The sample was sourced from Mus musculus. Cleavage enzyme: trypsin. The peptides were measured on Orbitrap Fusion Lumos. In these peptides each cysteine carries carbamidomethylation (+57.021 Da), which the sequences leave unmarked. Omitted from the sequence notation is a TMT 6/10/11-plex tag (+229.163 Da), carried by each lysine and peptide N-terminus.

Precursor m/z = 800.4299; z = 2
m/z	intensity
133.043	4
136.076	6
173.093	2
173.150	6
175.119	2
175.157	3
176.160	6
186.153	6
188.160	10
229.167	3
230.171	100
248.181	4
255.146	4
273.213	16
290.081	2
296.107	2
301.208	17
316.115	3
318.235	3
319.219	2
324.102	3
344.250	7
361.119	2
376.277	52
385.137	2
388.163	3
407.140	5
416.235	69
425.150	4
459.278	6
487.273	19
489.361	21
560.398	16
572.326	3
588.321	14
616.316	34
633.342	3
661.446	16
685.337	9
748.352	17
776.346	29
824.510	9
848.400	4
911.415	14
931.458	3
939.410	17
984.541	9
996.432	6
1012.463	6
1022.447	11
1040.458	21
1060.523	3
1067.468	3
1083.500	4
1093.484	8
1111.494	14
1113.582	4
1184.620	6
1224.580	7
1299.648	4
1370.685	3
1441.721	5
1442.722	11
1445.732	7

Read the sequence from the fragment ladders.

At charge 2+, a precursor m/z of 800.4299 gives a neutral mass of 1598.845 Da.

y ions: C-terminus first, starting mass water plus a proton (19.018):
y1 376.277: +357.259 = K(+229.16)
y2 489.361: +113.084 = L/I
y3 560.398: +71.037 = A
y4 661.446: +101.048 = T
y5 824.510: +163.064 = Y
y6 984.541: +160.031 = C(+57.02)
y7 1113.582: +129.041 = E
y8 1184.620: +71.038 = A
y9 1299.648: +115.028 = D
What remains between the final y ion and the whole peptide (MH+)? 300.20 = A with the terminal +229.16

b ions: N-terminus first, starting mass one proton (1.007):
b1 301.208: +300.201 = A with the terminal +229.16
b2 416.235: +115.027 = D
b3 487.273: +71.038 = A
b4 616.316: +129.043 = E
b5 776.346: +160.030 = C(+57.02)
b6 939.410: +163.064 = Y
b7 1040.458: +101.048 = T
b8 1111.494: +71.036 = A
b9 1224.580: +113.086 = L/I
Final b -> MH+ less water: 357.26 = K(+229.16)

So the match is ADAECYTALK, and its mass works out to 1598.838 Da. Caveat: nothing in these steps tells L from I.

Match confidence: 99%
Annotation: 133.043 imm(C(cam)), 136.076 imm(Y), 173.093 TA internal, 230.171 intact tag, 273.213 a1, 290.081 EC internal, 296.107 CY-CO internal, 301.208 b1, 316.115 DAE internal, 324.102 CY internal, 361.119 AEC internal, 376.277 y1, 407.140 CYT-H2O internal, 416.235 b2, 425.150 CYT internal, 459.278 a3, 487.273 b3, 489.361 y2, 560.398 y3, 588.321 a4, 616.316 b4, 661.446 y4, 748.352 a5, 776.346 b5, 824.510 y5, 911.415 a6, 939.410 b6, 984.541 y6, 1012.463 a7, 1022.447 b7-H2O, 1040.458 b7, 1083.500 a8, 1093.484 b8-H2O, 1111.494 b8, 1113.582 y7, 1184.620 y8, 1224.580 b9, 1299.648 y9